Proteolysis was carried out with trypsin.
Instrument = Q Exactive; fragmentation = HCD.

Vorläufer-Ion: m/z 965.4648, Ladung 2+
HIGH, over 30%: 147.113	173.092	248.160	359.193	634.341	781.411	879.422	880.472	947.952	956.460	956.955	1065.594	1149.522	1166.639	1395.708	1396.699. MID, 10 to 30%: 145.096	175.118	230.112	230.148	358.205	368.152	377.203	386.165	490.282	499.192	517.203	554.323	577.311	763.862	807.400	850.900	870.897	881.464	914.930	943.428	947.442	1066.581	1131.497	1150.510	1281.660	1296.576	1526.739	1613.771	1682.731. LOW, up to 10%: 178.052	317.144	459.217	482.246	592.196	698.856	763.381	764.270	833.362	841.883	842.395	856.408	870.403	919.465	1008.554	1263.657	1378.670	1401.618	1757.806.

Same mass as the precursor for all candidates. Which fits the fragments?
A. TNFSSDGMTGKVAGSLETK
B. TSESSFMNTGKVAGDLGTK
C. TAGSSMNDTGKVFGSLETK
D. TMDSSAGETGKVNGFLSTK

Answer: C (TAGSSMNDTGKVFGSLETK). b and y ions matched to peaks: 9 for A, 5 for B, 26 for C and 4 for D.

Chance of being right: 99%
Assigned peaks: a2 = 145.096; y1 = 147.113; b2 = 173.092; b3 = 230.112; y2-H2O = 230.148; y2 = 248.160; b4 = 317.144; y3-H2O = 359.193; y3 = 377.203; b5-H2O = 386.165; y4 = 490.282; b6-H2O = 517.203; y5 = 577.311; y6 = 634.341; y7-H2O = 763.381; y14++ = 763.862; b8 = 764.270; y7 = 781.411; y15++ = 807.400; b17-NH3++ = 833.362; b17++ = 841.883; y16-NH3++ = 842.395; y16++ = 850.900; y17-H2O++ = 870.403; y17-NH3++ = 870.897; y17++ = 879.422; y8 = 880.472; y18++ = 914.930; parent-H2O++ = 956.460; parent-NH3++ = 956.955; y9 = 1008.554; y10 = 1065.594; b12-H2O = 1131.497; b12 = 1149.522; y11 = 1166.639; y12-H2O = 1263.657; y12 = 1281.660; b13 = 1296.576; y13-NH3 = 1378.670; y13 = 1395.708; y13 M+1 = 1396.699; y14 = 1526.739; y15 = 1613.771; b17 = 1682.731; y17 = 1757.806